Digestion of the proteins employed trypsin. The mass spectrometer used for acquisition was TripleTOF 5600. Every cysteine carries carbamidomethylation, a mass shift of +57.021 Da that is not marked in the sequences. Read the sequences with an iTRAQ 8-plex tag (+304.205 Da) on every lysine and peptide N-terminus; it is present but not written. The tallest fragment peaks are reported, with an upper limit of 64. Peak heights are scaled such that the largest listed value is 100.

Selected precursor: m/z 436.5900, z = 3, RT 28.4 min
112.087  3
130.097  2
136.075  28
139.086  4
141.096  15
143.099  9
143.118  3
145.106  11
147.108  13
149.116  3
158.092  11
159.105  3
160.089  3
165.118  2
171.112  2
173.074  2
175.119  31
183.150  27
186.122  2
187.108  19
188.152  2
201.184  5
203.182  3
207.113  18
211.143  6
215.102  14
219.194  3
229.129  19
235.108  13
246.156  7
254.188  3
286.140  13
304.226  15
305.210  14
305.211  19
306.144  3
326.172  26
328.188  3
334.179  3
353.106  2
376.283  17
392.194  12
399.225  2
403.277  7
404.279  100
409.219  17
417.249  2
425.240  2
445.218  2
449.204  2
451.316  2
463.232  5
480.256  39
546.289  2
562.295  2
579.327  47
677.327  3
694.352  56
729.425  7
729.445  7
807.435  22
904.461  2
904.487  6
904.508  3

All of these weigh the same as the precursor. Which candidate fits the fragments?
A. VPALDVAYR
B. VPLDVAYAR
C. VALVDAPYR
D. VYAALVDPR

B fits best.

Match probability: 99%
Peak identities:
112.087	immonium R-NH3
136.075	immonium Y
143.118	internal VA-CO
158.092	y1-NH3+
171.112	internal VA
175.119	y1+
183.150	internal PL-CO
187.108	internal DV-CO
207.113	internal AY-CO
211.143	internal PL
215.102	internal DV
229.129	y2-NH3+
235.108	internal AY
246.156	y2+
286.140	internal DVA
305.211	tag ion
306.144	internal AYA
326.172	internal PLD
328.188	internal LDV
334.179	internal VAY
376.283	a1+
392.194	y3-NH3+
399.225	internal LDVA
404.279	b1+
409.219	y3+
425.240	internal PLDV
449.204	internal DVAY
463.232	y4-NH3+
480.256	y4+
562.295	y5-NH3+
579.327	y5+
677.327	y6-NH3+
694.352	y6+
729.445	b4+
807.435	y7+
904.487	y8+